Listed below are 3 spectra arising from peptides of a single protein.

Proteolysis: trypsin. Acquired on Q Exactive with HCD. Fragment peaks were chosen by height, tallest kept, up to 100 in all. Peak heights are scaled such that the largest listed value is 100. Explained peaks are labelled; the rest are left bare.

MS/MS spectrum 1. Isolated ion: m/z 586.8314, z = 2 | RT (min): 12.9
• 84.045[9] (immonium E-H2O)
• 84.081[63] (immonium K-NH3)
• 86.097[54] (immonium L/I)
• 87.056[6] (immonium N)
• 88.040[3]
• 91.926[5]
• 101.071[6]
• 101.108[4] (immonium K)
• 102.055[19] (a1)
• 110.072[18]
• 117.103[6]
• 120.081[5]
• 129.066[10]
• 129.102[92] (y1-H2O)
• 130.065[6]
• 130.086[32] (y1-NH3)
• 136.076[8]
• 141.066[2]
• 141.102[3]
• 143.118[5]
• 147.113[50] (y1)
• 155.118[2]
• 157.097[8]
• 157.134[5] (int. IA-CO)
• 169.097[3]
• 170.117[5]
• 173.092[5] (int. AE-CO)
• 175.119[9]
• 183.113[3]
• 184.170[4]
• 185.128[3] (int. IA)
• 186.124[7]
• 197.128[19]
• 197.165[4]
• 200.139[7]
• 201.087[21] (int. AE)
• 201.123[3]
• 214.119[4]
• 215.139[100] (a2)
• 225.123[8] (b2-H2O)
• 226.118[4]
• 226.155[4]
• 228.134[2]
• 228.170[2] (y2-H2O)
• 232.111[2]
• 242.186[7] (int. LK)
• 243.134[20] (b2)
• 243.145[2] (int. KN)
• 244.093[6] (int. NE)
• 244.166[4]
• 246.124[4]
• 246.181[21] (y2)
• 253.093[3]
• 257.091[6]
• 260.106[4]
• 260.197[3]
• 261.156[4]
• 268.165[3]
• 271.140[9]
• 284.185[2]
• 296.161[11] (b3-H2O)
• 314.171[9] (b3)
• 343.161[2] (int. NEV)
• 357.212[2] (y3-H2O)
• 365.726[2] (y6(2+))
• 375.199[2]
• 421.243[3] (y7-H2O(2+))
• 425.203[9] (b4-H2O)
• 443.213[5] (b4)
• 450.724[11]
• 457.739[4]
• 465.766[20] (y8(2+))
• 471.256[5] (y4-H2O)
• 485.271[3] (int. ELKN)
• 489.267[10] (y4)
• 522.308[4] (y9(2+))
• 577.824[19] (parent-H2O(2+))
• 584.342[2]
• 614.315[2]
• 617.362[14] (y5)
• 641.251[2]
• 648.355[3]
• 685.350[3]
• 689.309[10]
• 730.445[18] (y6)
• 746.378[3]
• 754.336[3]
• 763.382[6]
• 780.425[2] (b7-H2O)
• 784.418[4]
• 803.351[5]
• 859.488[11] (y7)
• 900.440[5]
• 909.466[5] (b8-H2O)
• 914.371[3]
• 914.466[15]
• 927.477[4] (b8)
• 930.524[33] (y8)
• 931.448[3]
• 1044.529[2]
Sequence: EIAELKNEVK
Match probability: 0.99

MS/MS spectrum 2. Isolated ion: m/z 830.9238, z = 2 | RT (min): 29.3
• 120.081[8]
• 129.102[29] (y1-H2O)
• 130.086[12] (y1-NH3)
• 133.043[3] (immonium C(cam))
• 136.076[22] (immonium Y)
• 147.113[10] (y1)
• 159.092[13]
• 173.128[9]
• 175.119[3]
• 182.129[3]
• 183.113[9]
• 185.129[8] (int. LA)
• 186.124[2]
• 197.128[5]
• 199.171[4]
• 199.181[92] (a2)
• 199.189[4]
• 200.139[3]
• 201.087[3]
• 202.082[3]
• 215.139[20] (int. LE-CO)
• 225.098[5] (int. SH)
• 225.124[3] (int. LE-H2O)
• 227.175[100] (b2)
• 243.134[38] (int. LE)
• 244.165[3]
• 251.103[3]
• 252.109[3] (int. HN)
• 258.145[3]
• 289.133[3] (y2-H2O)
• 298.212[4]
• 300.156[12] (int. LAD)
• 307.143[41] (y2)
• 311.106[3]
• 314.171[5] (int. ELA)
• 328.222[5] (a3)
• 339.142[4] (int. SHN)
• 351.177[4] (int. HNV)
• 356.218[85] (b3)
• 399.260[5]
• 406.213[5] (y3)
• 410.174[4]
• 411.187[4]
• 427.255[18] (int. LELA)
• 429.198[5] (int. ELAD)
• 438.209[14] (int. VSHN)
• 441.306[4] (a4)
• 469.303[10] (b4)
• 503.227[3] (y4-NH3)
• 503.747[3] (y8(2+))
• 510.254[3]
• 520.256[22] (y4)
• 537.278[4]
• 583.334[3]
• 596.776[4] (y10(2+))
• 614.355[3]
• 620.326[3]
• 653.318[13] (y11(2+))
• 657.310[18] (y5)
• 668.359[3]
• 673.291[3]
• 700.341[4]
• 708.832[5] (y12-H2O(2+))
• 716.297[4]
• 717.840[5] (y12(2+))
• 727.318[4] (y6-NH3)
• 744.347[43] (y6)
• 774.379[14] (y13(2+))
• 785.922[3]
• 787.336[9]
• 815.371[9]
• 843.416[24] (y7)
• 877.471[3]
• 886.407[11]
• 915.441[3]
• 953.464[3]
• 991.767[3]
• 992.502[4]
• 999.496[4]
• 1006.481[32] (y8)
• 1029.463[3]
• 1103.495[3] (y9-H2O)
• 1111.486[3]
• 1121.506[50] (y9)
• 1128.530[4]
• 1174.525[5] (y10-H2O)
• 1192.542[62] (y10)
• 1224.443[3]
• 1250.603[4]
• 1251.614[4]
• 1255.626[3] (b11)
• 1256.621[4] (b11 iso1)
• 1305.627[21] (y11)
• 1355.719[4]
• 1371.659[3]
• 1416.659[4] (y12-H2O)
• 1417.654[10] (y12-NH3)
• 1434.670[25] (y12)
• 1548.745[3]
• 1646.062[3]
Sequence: ILELADYVSHNVC[Carbamidomethyl]K
Match probability: 0.99

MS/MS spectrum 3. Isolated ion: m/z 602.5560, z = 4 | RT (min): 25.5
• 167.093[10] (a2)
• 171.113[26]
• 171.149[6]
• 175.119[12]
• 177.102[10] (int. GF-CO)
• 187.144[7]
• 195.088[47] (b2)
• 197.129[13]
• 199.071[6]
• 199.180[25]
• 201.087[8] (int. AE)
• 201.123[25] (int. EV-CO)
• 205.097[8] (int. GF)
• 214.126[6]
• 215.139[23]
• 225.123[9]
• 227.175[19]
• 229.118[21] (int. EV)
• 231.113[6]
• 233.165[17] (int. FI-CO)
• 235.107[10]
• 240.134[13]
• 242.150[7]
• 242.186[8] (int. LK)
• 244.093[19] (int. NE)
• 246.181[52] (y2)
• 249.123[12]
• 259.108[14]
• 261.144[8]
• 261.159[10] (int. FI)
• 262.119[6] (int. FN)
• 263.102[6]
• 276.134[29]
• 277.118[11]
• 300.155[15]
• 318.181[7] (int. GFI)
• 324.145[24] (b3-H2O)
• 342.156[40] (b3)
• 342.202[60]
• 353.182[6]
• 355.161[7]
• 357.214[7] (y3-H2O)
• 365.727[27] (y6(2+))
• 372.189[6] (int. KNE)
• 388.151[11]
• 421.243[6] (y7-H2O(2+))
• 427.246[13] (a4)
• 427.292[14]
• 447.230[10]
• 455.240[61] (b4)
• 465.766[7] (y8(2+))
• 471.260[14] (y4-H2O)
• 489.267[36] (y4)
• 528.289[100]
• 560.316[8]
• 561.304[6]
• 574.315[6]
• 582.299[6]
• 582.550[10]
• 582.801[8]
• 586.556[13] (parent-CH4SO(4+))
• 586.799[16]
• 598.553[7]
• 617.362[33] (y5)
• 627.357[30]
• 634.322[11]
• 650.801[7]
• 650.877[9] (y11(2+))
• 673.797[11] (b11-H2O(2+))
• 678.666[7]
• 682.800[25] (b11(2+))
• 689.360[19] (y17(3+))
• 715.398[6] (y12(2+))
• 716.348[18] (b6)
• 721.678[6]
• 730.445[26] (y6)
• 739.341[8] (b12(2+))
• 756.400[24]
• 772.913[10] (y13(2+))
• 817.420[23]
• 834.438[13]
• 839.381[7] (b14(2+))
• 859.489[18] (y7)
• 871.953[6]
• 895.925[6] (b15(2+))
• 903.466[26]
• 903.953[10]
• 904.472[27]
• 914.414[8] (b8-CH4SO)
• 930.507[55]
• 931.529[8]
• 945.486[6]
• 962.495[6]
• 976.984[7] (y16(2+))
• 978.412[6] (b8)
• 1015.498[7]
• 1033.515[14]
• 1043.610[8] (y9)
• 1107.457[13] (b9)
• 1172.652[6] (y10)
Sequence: HGFIFNM[Oxidation]DEKEIAELKNEVK
Match probability: 0.99

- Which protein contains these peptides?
  ATP:corrinoid adenosyltransferase BtuR/CobO/CobP (Cthe_0965, A3DE20, Acetivibrio thermocellus).

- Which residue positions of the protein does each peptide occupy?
  HGFIFNMDEKEIAELKNEVK (67-86), EIAELKNEVK (77-86), ILELADYVSHNVCK (147-160).

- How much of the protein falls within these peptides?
  They cover 19% of the protein, 34 of its 176 residues.